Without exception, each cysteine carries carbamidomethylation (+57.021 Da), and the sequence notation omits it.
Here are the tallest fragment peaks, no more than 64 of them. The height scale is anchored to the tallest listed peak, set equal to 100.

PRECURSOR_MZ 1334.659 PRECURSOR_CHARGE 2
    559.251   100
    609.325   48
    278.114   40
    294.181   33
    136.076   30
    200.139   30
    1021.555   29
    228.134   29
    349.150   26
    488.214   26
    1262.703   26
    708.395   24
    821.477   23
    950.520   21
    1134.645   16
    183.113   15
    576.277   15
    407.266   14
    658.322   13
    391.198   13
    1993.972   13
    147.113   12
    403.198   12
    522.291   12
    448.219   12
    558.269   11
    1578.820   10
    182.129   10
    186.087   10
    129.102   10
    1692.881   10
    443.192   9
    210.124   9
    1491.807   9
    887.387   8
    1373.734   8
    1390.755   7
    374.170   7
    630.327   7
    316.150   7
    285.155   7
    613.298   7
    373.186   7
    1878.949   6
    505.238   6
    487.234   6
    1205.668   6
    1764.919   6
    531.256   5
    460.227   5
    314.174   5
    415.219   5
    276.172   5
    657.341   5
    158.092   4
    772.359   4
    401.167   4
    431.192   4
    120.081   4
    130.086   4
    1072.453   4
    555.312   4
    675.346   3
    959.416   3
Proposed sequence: QVYNAVDDANSTQGALAELVSDIFK
Estimated confidence: 99%
Other possibilities: none
Modified residues: none | Molecular formula: C116H182N30O42 | Theoretical neutral mass: 2667.3028 Da | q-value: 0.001
Peak labels: 147.113 -> y1 | 294.181 -> y2 | 407.266 -> y3 | 522.291 -> y4 | 609.325 -> y5 | 708.395 -> y6 | 821.477 -> y7 | 950.520 -> y8 | 1021.555 -> y9 | 1134.645 -> y10 | 1205.668 -> y11 | 1262.703 -> y12 | 1390.755 -> y13 | 1491.807 -> y14 | 1692.881 -> y16 | 1878.949 -> y18 | 1993.972 -> y19 | 228.134 -> b2 | 391.198 -> b3 | 505.238 -> b4 | 576.277 -> b5 | 675.346 -> b6 | 129.102 -> y1-H2O | 130.086 -> y1-NH3 | 276.172 -> y2-H2O | 1373.734 -> y13-NH3 | 210.124 -> b2-H2O | 373.186 -> b3-H2O | 374.170 -> b3-NH3 | 487.234 -> b4-H2O | 488.214 -> b4-NH3 | 558.269 -> b5-H2O | 559.251 -> b5-NH3 | 657.341 -> b6-H2O | 658.322 -> b6-NH3 | 772.359 -> b7-H2O | 887.387 -> b8-H2O | 959.416 -> b9-NH3 | 200.139 -> a2 | 158.092 -> int NA-CO | 186.087 -> int NA | 278.114 -> int YN | 285.155 -> int NAV | 316.150 -> int SDI | 349.150 -> int YNA | 401.167 -> int AVDD | 415.219 -> int LVSD | 431.192 -> int NSTQ | 448.219 -> int VYNA | 120.081 -> F immonium | 136.076 -> Y immonium

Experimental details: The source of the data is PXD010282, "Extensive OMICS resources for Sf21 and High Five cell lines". The study covers Spodoptera frugiperda and Trichoplusia ni. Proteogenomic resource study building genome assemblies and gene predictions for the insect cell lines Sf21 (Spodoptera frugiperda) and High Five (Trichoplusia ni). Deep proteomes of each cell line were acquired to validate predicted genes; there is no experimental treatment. The proteins were cleaved with trypsin. Fragments with a clear isotope pattern were recalculated as singly charged ions.